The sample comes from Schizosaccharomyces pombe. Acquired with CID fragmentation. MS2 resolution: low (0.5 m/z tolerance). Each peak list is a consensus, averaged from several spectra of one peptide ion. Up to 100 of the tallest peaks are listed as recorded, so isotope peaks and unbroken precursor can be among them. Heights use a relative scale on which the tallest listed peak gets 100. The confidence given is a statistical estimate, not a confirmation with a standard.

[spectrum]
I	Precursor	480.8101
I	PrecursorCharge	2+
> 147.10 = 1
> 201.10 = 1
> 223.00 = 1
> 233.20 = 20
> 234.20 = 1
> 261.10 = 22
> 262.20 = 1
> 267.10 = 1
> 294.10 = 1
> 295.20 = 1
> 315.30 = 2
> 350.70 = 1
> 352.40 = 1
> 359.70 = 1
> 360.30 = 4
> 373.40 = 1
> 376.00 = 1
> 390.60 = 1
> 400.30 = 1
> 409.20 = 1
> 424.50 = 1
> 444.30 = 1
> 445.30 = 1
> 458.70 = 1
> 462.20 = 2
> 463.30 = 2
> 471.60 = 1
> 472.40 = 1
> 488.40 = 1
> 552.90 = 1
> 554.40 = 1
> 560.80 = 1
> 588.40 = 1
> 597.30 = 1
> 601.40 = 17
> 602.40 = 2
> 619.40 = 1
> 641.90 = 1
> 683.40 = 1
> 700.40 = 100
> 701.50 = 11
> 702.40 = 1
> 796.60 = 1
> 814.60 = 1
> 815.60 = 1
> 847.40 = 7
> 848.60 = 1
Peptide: IFVIDLLK, 99%
Matched intensity: 89%; Protein match: Probable CAAX prenyl protease 1 (SPAC3H1.05, Q10071); Residues: 196-203; Organism: Schizosaccharomyces pombe; Order not shown by the fragments: I4-L6, L7-K8
Fragment annotation:
233.20	a2
261.10	b2
360.30	b3
601.40	y5
602.40	y5 13C
700.40	y6
701.50	b6
702.40	b6 13C
847.40	y7
848.60	y7 13C